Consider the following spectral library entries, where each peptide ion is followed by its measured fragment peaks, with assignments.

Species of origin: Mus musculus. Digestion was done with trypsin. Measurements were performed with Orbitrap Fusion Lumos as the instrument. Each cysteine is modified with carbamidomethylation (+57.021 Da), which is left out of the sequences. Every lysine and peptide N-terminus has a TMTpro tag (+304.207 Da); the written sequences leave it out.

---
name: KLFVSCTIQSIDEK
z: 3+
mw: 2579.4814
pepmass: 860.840
peaks:
  - {mz: 110.072, i: 10000}
  - {mz: 120.082, i: 2644, annotation: "imm(F)"}
  - {mz: 144.901, i: 2544}
  - {mz: 167.081, i: 2833}
  - {mz: 175.120, i: 5270}
  - {mz: 186.204, i: 2175}
  - {mz: 187.110, i: 2526}
  - {mz: 188.105, i: 2839}
  - {mz: 230.172, i: 9086}
  - {mz: 305.216, i: 3653, annotation: "tag ion"}
  - {mz: 323.228, i: 4778}
  - {mz: 369.265, i: 3547, annotation: "b1^2"}
  - {mz: 388.288, i: 5248}
  - {mz: 451.323, i: 7898, annotation: "y1"}
  - {mz: 548.875, i: 4865, annotation: "b4^2"}
  - {mz: 562.310, i: 3349}
  - {mz: 580.370, i: 3925, annotation: "y2"}
  - {mz: 592.897, i: 3244}
  - {mz: 672.404, i: 3568, annotation: "b6^2"}
  - {mz: 695.395, i: 5209, annotation: "y3"}
  - {mz: 700.919, i: 3766}
  - {mz: 708.935, i: 3603}
  - {mz: 714.433, i: 5466}
  - {mz: 722.935, i: 3930, annotation: "b7^2"}
  - {mz: 723.444, i: 4376, annotation: "b7^2+i"}
  - {mz: 762.440, i: 4225}
  - {mz: 793.454, i: 3710}
  - {mz: 843.520, i: 3087}
  - {mz: 895.515, i: 7211, annotation: "y5"}
  - {mz: 1167.182, i: 3207}
  - {mz: 1545.629, i: 3122}
  - {mz: 1565.883, i: 8899}
ID confidence: very strong

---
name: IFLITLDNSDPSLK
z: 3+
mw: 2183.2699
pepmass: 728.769
peaks:
  - {mz: 120.081, i: 2529, annotation: "imm(F)"}
  - {mz: 157.098, i: 976, annotation: "internal PS-28"}
  - {mz: 159.092, i: 2229}
  - {mz: 167.082, i: 613, annotation: "internal PS-18"}
  - {mz: 175.120, i: 312}
  - {mz: 185.056, i: 336}
  - {mz: 185.093, i: 1245, annotation: "internal PS"}
  - {mz: 187.145, i: 1758, annotation: "internal IT-28"}
  - {mz: 197.130, i: 886, annotation: "internal IT-18"}
  - {mz: 199.108, i: 363}
  - {mz: 202.084, i: 441, annotation: "internal NS"}
  - {mz: 215.140, i: 959, annotation: "internal IT"}
  - {mz: 227.105, i: 384}
  - {mz: 229.120, i: 368, annotation: "internal LD"}
  - {mz: 230.078, i: 580, annotation: "internal DN"}
  - {mz: 230.172, i: 1676}
  - {mz: 282.073, i: 320}
  - {mz: 299.100, i: 420, annotation: "internal DNS-18"}
  - {mz: 300.083, i: 318}
  - {mz: 304.163, i: 362}
  - {mz: 305.216, i: 1730, annotation: "tag ion"}
  - {mz: 317.112, i: 536, annotation: "internal DNS"}
  - {mz: 330.169, i: 685, annotation: "internal TLD"}
  - {mz: 339.731, i: 303}
  - {mz: 374.749, i: 1012, annotation: "y4^2"}
  - {mz: 388.291, i: 498}
  - {mz: 390.304, i: 1405, annotation: "a1"}
  - {mz: 415.112, i: 308}
  - {mz: 418.301, i: 3652, annotation: "b1"}
  - {mz: 437.791, i: 645}
  - {mz: 446.801, i: 643}
  - {mz: 450.324, i: 331}
  - {mz: 451.322, i: 6392, annotation: "y1"}
  - {mz: 491.300, i: 1765}
  - {mz: 532.343, i: 388}
  - {mz: 537.377, i: 451, annotation: "a2"}
  - {mz: 547.842, i: 2230}
  - {mz: 564.406, i: 3459, annotation: "y2"}
  - {mz: 565.368, i: 6182, annotation: "b2"}
  - {mz: 583.384, i: 507}
  - {mz: 596.875, i: 442}
  - {mz: 597.376, i: 3672}
  - {mz: 633.431, i: 334, annotation: "y3-18"}
  - {mz: 650.460, i: 1128, annotation: "a3"}
  - {mz: 651.440, i: 3521, annotation: "y3"}
  - {mz: 656.915, i: 569}
  - {mz: 661.441, i: 677}
  - {mz: 670.418, i: 499}
  - {mz: 670.910, i: 4546}
  - {mz: 678.454, i: 10000, annotation: "b3"}
  - {mz: 718.424, i: 358}
  - {mz: 730.479, i: 386, annotation: "y4-18"}
  - {mz: 748.492, i: 6182, annotation: "y4"}
  - {mz: 763.547, i: 483, annotation: "a4"}
  - {mz: 791.538, i: 3931, annotation: "b4"}
  - {mz: 800.393, i: 300}
  - {mz: 848.576, i: 446}
  - {mz: 863.519, i: 473, annotation: "y5"}
  - {mz: 874.578, i: 2117, annotation: "b5-18"}
  - {mz: 892.588, i: 1702, annotation: "b5"}
  - {mz: 958.566, i: 341}
  - {mz: 1055.613, i: 455}
  - {mz: 1120.691, i: 382, annotation: "b7"}
  - {mz: 1121.695, i: 481, annotation: "b7+i"}
ID confidence: very strong